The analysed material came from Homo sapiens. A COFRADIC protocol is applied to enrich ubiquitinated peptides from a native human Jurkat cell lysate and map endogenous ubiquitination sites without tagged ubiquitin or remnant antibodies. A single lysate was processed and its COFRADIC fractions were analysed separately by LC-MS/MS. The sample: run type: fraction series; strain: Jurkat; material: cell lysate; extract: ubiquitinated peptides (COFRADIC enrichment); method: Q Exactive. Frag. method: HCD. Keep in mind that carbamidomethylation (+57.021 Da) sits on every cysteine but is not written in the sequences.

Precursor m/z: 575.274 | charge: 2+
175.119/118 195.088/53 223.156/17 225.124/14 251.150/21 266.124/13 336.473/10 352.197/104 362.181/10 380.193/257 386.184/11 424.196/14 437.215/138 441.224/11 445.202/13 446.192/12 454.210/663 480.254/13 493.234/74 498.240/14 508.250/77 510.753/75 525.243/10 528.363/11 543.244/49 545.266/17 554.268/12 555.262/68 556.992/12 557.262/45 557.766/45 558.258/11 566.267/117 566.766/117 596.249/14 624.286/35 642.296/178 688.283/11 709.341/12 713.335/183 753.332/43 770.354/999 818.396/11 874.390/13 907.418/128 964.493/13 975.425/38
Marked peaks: 175.119 is y1 +R, 441.224 is y3 +HE, 498.240 is y4 +G, 555.262 is y5 +G, 642.296 is y6 +S, 713.335 is y7 +A, 770.354 is y8 +G, 907.418 is y9 +H, 454.210 is y9^2+, 510.753 is y10^2+ +L, 380.193 is b3 +(ac)-SLH, 437.215 is b4 +G, 508.250 is b5 +A, 975.425 is b10, 424.196 is y3-NH3, 624.286 is y6-H2O, 753.332 is y8-NH3, 445.202 is y9-H2O^2+, 225.124 is b2-H2O, 362.181 is b3-H2O, 352.197 is a3, 480.254 is a5, 566.267 is p-H2O^2+, 566.766 is p-NH3^2+, 195.088 is HG internal, 223.156 is LH-CO internal, 251.150 is LH internal, 266.124 is HGA internal
Candidates:
* (ac)-SLHGASGGHER (very strong)
Formula: C46H72N18O17; Calculated mass: 1148.5323 Da; Explained intensity: 90%; Species: Homo sapiens; Observed mass: 1148.533 Da; Stretches of unproven order: H9-E10